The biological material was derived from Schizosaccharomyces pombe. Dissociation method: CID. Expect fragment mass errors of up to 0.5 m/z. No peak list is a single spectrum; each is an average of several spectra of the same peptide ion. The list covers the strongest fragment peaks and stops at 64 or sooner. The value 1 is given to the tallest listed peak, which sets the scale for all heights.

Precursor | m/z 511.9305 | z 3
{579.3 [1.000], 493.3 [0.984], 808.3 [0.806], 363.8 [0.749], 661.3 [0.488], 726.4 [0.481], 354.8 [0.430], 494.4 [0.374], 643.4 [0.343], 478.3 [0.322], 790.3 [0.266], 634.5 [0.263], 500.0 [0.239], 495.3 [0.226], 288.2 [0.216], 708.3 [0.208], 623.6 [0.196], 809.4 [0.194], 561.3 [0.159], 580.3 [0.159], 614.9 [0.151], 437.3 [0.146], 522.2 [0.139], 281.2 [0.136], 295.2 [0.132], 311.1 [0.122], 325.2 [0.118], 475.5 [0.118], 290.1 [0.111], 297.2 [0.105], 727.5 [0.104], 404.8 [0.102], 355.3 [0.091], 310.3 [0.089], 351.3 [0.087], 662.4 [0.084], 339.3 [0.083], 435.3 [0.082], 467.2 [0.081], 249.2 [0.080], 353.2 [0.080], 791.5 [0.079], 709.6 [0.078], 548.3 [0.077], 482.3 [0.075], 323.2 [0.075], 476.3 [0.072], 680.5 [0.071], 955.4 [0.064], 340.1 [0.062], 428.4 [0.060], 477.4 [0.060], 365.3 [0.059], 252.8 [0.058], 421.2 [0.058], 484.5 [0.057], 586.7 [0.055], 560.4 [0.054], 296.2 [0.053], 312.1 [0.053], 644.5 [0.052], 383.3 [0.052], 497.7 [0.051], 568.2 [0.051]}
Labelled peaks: 249.2 is b2, 288.2 is y2, 290.1 is y5 2+, 354.8 is y6-H2O 2+, 363.8 is y6 2+, 404.8 is b7 2+, 435.3 is y3, 437.3 is y7 2+, 478.3 is b8 2+, 497.7 is b9-H2O 2+, 522.2 is y4, 548.3 is b5, 561.3 is y5-H2O, 579.3 is y5, 580.3 is y5 M+1, 586.7 is y10 2+, 614.9 is b11-H2O 2+, 634.5 is y11-H2O 2+, 643.4 is y11 2+, 661.3 is b6, 662.4 is b6 M+1, 680.5 is b12 2+, 708.3 is y6-H2O, 726.4 is y6, 727.5 is y6 M+1, 808.3 is b7, 809.4 is b7 M+1, 955.4 is b8
Candidates, best first:
1) FTLADLFFGSM[Oxidation]LR - near certain, 99%
Mods: oxidation on M11; Chemical formula: C72H108N16O19S; Intensity explained: 61%; Cleavages seen: 10 of 12; From protein: Putative glutathione S-transferase C460.02c (SPBC460.02c, B5BP46); Protein's organism: Schizosaccharomyces pombe